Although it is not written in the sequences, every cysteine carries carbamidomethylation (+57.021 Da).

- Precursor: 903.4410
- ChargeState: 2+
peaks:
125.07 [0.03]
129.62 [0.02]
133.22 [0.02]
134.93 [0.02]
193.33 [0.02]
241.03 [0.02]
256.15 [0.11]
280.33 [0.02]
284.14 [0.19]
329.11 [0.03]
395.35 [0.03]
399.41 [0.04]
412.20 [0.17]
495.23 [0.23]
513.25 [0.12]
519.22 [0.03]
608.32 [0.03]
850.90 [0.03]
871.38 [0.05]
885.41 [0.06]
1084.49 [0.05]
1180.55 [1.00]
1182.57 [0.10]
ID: PWQTIPPTPEYGEYK
Confidence: 90%
Mass error: +0.1 ppm | Bond coverage: 5 of 14 | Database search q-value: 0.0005 | Protein match: Uncharacterized protein C05D11.1-like (LOC113501061, A0A7E5WAX2) | Species: Trichoplusia ni | Measured neutral mass: 1804.867 Da | Order not fixed by the main ion series: P1-W2, P6-T8, P9-K15
Fragment matches:
y7: 885.41
y10 +PPT: 1180.55
b2 +PW: 284.14
b3 +Q: 412.20
b4 +T: 513.25
b4-H2O: 495.23
b5-H2O: 608.32
a2: 256.15

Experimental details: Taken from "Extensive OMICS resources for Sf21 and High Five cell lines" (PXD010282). The study's record names Spodoptera frugiperda and Trichoplusia ni. The sample: strain: High Five; material: cells; extract: tryptic peptides, high pH reversed-phase prefractionated; method: MaxQuant Andromeda peak list, HCD FTMS. The digesting enzyme was trypsin. The peak lists were processed by MaxQuant, which moves fragments of known charge to their 1+ m/z.